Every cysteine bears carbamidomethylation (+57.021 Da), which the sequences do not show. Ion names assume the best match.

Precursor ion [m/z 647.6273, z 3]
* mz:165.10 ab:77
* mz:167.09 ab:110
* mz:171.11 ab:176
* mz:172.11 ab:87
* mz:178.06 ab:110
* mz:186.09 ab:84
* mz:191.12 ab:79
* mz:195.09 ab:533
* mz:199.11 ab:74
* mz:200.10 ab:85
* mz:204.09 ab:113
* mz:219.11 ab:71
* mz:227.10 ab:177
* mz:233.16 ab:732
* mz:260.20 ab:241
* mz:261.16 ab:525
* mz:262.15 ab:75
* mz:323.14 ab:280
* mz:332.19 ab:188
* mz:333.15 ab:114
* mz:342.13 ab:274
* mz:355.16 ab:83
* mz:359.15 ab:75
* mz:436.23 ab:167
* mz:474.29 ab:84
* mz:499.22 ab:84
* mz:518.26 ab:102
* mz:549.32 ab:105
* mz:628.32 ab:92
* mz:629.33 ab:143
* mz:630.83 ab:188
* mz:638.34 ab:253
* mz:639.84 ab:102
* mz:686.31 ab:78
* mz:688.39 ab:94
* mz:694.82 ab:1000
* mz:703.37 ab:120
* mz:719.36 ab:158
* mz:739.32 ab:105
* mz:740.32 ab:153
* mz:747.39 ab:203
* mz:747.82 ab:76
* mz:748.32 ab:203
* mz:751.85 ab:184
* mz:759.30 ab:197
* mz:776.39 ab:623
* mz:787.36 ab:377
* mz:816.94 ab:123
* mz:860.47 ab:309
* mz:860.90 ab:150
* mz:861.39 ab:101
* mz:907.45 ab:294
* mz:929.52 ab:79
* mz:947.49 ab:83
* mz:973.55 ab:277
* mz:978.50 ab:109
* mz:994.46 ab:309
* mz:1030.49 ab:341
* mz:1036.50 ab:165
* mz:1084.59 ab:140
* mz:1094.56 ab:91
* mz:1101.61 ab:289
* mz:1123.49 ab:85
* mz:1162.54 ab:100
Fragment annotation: 233.16 [a2+]; 261.16 [b2+]; 332.19 [b3+]; 518.26 [y5+]; 703.37 [y7+]; 739.32 [y14-H2O++]; 748.32 [y14++]; 978.50 [y10+]
Assignment: IFANP[Oxidation]EDCAGFGKGENAK - unlikely, 35%; else something unlisted - likely, 65%
Observed mass: 1939.860 Da

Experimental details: The material is from Cricetulus griseus. Sample details: strain: CHO-K1 (monoclonal antibody producing); material: cells; medium: SFM-II; treatment: 37 °C (no shift). Enzyme used for proteolysis: trypsin. MS/MS on Orbitrap Eclipse, fragmentation by HCD.